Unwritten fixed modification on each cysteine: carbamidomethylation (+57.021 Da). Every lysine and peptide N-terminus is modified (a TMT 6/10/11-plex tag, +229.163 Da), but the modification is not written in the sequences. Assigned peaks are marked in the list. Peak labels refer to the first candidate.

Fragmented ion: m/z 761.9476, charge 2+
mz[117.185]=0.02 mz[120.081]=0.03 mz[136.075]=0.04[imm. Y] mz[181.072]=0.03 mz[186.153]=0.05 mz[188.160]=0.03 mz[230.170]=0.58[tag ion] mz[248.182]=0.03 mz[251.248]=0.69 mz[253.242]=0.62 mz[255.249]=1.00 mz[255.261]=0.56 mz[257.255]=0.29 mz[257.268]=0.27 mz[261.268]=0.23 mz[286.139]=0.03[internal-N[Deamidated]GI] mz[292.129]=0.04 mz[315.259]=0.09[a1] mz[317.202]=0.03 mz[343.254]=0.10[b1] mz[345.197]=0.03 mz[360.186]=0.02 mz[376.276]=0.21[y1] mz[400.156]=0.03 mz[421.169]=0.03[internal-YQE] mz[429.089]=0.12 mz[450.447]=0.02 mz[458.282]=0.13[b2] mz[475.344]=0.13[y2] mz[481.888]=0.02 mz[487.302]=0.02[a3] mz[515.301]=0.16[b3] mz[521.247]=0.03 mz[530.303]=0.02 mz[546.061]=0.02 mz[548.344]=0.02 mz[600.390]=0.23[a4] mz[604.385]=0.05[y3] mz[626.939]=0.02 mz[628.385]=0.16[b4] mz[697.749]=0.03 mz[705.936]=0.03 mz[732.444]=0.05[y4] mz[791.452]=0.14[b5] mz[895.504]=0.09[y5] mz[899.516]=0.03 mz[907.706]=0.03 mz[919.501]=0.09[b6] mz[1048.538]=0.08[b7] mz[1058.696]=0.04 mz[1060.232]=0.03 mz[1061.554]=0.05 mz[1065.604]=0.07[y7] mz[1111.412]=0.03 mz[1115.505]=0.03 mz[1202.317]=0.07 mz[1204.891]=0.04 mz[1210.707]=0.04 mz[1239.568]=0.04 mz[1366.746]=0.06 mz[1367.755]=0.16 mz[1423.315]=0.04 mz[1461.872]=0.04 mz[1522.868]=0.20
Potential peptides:
- LN[Deamidated]GIYQEVK | 0.99
Mods: deamidation on N2 | Molecular formula: C64[13C]8H117N13[15N]2O20 | Mass error: -0.1 ppm | Matched intensity: 32% | Cleavages seen: 8 of 8 | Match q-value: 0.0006 | Source protein: Zgc:162396 (A0A3Q2EH43) | Residues: 157-165 | Observed mass: 1521.881 Da | Stretches of unproven order: none

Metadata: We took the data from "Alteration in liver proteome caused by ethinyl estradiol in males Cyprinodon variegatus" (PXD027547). Sample species: Cyprinodon variegatus. Recorded for this sample: run type: fraction series; material: liver; sex: male; TMT mix: 5 ethinyl estradiol 100 ng/L pools and 5 solvent control (DMSO) pools; time: 7 days exposure. The peptides come from proteins digested with trypsin. Mass spectrometer: LTQ Orbitrap Elite.